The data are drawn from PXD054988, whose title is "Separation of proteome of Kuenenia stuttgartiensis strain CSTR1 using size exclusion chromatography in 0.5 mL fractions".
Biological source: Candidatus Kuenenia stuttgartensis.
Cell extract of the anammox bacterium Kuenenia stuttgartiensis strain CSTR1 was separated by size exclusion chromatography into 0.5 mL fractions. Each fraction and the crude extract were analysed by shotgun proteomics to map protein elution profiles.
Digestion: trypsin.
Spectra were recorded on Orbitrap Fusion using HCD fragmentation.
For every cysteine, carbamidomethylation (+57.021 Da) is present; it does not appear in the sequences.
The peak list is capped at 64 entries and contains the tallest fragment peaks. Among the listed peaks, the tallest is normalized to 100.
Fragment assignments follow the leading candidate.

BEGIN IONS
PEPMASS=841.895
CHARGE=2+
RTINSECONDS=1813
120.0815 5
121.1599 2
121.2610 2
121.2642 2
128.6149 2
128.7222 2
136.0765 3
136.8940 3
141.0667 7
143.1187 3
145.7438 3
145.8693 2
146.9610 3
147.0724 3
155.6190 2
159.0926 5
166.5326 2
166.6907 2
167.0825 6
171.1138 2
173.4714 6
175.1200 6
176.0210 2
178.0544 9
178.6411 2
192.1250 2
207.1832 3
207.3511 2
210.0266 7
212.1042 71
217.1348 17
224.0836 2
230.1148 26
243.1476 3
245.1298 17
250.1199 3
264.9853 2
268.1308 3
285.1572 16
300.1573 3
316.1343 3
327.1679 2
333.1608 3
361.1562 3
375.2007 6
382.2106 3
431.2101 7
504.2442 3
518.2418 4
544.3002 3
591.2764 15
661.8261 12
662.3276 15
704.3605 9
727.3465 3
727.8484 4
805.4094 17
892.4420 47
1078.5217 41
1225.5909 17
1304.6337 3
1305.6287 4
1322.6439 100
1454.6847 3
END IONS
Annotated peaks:
175.1200	y1
375.2007	y3
504.2442	y4
591.2764	y5
704.3605	y6
805.4094	y7
892.4420	y8
1078.5217	y9
1225.5909	y10
1322.6439	y11
661.8261	y11^2+
727.3465	y12^2+
230.1148	b3
361.1562	b4
1304.6337	y11-H2O
1305.6287	y11-NH3
141.0667	b2-H2O
212.1042	b3-H2O
333.1608	a4
217.1348	internal-PF-CO
245.1298	internal-PF
431.2101	internal-PFW
518.2418	internal-PFWS
120.0815	imm F
159.0926	imm W
662.3276	y11^2+ M+1
727.8484	y12^2+ M+1
Putative peptide: GTAMPFWSTISEAER (confidence 99%)
PTMs: none
Molecular formula: C74H111N19O24S
Intensity explained: 79%
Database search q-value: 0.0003
Order not shown by the fragments: G1-A3, A13-E14